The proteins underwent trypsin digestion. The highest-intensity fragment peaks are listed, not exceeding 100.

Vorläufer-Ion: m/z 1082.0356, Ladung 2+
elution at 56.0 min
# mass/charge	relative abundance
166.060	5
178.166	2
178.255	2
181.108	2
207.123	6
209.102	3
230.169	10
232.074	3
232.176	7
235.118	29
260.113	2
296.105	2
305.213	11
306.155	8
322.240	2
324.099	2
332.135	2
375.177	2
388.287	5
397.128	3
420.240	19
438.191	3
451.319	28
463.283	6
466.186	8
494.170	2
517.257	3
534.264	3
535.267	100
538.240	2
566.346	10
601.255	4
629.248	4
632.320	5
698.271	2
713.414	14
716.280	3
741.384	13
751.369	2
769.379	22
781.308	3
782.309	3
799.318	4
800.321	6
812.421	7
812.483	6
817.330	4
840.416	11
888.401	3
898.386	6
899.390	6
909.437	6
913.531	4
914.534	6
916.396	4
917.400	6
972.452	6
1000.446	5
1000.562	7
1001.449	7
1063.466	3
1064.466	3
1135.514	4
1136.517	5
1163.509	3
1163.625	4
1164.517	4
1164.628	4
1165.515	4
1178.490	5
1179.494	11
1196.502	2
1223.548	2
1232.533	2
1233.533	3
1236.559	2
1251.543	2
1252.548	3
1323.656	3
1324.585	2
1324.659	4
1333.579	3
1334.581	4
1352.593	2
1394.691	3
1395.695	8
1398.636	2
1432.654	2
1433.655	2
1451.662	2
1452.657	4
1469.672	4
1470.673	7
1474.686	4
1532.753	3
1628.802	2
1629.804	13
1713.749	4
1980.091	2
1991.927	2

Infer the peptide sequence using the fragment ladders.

In neutral form, the 2+ precursor at m/z 1082.0356 has a mass of 2162.057 Da.

For the y series, read from the C-terminus and start from water plus a proton (19.018):
y1 451.319: +432.301 = K(+304.21)
y2 566.346: +115.027 = D
y3 713.414: +147.068 = F
y4 812.483: +99.069 = V
y5 913.531: +101.048 = T
y6 1000.562: +87.031 = S
y7 1163.625: +163.063 = Y
y8 1323.656: +160.031 = C(+57.02)
y9 1394.691: +71.035 = A
y11 1628.802: +234.111 = perhaps A + Y, or F + S, or H + P (order unknown)
Spacing between the final y ion and MH+: 534.26 = possibly D + D, after taking off the terminal +304.21

b ions: N-terminus first, starting mass one proton (1.007):
b1 420.240: +419.233 = D with the terminal +304.21
b2 535.267: +115.027 = D
b3 632.320: +97.053 = P
b4 769.379: +137.059 = H
b5 840.416: +71.037 = A
b6 1000.446: +160.030 = C(+57.02)
b7 1163.509: +163.063 = Y

matched_peptide = (tmtpro)-DDPHAC(cam)YSTVFDK(tmtpro); calculated_mass = 2162.060 Da.

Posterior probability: 99%
Peak annotations: internal-HA-CO at 181.108; internal-PH-CO at 207.123; internal-HA at 209.102; internal-AC(cam) at 232.074; internal-PH at 235.118; internal-C(cam)Y-CO at 296.105; whole tag at 305.213; internal-PHA at 306.155; internal-C(cam)Y at 324.099; b1 at 420.240; y1 at 451.319; internal-PHAC(cam) at 466.186; b2-H2O at 517.257; b2 at 535.267; y2 at 566.346; internal-PHAC(cam)Y at 629.248; b3 at 632.320; y3 at 713.414; internal-PHAC(cam)YS at 716.280; a4 at 741.384; b4-H2O at 751.369; b4 at 769.379; a5 at 812.421; y4 at 812.483; b5 at 840.416; y5 at 913.531; a6 at 972.452; b6 at 1000.446; y6 at 1000.562; a7 at 1135.514; a7 iso1 at 1136.517; b7 at 1163.509; y7 at 1163.625; b7 iso1 at 1164.517; y7 iso1 at 1164.628; b7 iso2 at 1165.515; b8-H2O at 1232.533; b8-H2O iso1 at 1233.533; y8 at 1323.656; y8 iso1 at 1324.659; b9-H2O at 1333.579; b9-H2O iso1 at 1334.581; y9 at 1394.691; b10-H2O at 1432.654; b10-H2O iso1 at 1433.655; y11 at 1628.802